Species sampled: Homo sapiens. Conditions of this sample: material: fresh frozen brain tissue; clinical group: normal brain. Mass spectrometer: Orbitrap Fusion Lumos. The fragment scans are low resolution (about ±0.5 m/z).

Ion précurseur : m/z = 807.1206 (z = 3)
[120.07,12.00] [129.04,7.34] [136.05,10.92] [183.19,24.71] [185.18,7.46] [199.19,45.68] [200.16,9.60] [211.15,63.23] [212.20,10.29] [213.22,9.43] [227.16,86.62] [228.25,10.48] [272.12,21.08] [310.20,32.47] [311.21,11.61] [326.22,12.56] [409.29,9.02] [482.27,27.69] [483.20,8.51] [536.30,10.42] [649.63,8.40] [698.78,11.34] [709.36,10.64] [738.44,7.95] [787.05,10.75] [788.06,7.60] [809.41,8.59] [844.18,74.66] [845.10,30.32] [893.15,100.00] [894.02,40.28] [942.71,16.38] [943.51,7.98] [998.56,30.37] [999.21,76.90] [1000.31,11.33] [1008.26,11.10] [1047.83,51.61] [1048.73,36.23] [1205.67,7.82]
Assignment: LLVPLVPDLQDVAQLRS[Phospho]PLPR
Match probability: 99%
Also possible: -
Monoisotopic mass: 2418.3400 Da | Precursor error: -0.0 ppm | Matched intensity: 56% | Bonds covered: 8 of 20 | Protein's organism: Homo sapiens | Precursor neutral mass: 2418.340 Da
Fragment ions:
[120.07,12.00][none] [129.04,7.34][none] [136.05,10.92][none] [183.19,24.71][none] [185.18,7.46][none] [199.19,45.68][a2] [200.16,9.60][none] [211.15,63.23][none] [212.20,10.29][none] [213.22,9.43][none] [227.16,86.62][b2] [228.25,10.48][none] [272.12,21.08][y2] [310.20,32.47][none] [311.21,11.61][none] [326.22,12.56][b3] [409.29,9.02][none] [482.27,27.69][y4] [483.20,8.51][y4 isotope] [536.30,10.42][b5] [649.63,8.40][none] [698.78,11.34][y18(3+)] [709.36,10.64][none] [738.44,7.95][none] [787.05,10.75][y13(2+)] [788.06,7.60][none] [809.41,8.59][none] [844.18,74.66][y15-H3PO4(2+) or y14(2+)] [845.10,30.32][none] [893.15,100.00][y15(2+)] [894.02,40.28][none] [942.71,16.38][y16(2+)] [943.51,7.98][none] [998.56,30.37][none] [999.21,76.90][y17(2+)] [1000.31,11.33][none] [1008.26,11.10][none] [1047.83,51.61][y18(2+)] [1048.73,36.23][none] [1205.67,7.82][none]